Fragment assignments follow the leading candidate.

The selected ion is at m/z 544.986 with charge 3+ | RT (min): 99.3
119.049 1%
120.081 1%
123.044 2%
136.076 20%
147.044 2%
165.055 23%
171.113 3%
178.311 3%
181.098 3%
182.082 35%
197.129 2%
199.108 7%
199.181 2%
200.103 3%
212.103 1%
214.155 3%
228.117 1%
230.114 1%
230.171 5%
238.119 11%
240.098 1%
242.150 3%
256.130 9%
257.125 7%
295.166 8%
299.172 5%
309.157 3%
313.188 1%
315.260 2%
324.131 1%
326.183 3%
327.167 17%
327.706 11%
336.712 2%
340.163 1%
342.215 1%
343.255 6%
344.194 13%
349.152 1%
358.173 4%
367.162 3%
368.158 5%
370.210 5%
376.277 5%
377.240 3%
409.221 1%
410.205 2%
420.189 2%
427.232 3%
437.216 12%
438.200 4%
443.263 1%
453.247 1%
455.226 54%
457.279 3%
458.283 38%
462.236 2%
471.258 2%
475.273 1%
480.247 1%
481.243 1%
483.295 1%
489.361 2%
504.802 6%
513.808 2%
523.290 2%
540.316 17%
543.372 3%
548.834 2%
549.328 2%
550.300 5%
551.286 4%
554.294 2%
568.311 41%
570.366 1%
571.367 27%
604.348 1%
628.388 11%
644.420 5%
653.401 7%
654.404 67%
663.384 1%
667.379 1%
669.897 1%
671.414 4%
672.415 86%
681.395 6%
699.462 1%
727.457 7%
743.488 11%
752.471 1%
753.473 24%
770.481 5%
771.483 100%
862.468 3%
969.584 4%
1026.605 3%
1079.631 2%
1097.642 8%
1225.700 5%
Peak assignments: 182.082: y1+; 295.166: y2+; 862.468: y8+; 343.255: b1+; 458.283: b2+; 571.367: b3+; 672.415: b4+; 771.483: b5+; 969.584: b7+; 1026.605: b8+; 1097.642: b9+; 1225.700: b10+; 654.404: b4-H2O+; 753.473: b5-H2O+; 1079.631: b9-H2O+; 315.260: a1+; 543.372: a3+; 644.420: a4+; 743.488: a5+; 171.113: internal PT-CO; 181.098: internal PT-H2O; 197.129: internal VP; 199.108: internal PT; 200.103: internal AQ; 212.103: internal TGA-H2O; 214.155: internal QI-CO; 230.114: internal TGA; 238.119: internal PTG-H2O; 242.150: internal QI; 256.130: internal PTG; 257.125: internal GAQ; 313.188: internal AQI; 327.167: internal PTGA; 358.173: internal TGAQ; 370.210: internal GAQI; 455.226: internal PTGAQ; 568.311: internal PTGAQI; 136.076: imm. Y; 230.171: whole tag
Proposed peptides:
  (+229.16)-IDITVPTGAQIIY, probability 99%
Formula: C73[13C]4H126N15[15N]O22
Calculated monoisotopic mass: 1631.9337 Da
Share of listed intensity explained: 74%
Backbone bonds with an ion: 11 of 12
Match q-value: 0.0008
Specificity: one end was not made by the enzyme
Order not shown by the fragments: P6-T7

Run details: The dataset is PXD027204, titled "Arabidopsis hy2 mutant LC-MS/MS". Organism: Arabidopsis thaliana. Recorded for this sample: strain: Col-4; material: seedlings; genotype: wild type; medium: half-strength Murashige and Skoog, 1% sucrose, agar; fraction: 5. Digestion of the proteins employed trypsin. Instrument and fragmentation method: Orbitrap Fusion Lumos, HCD.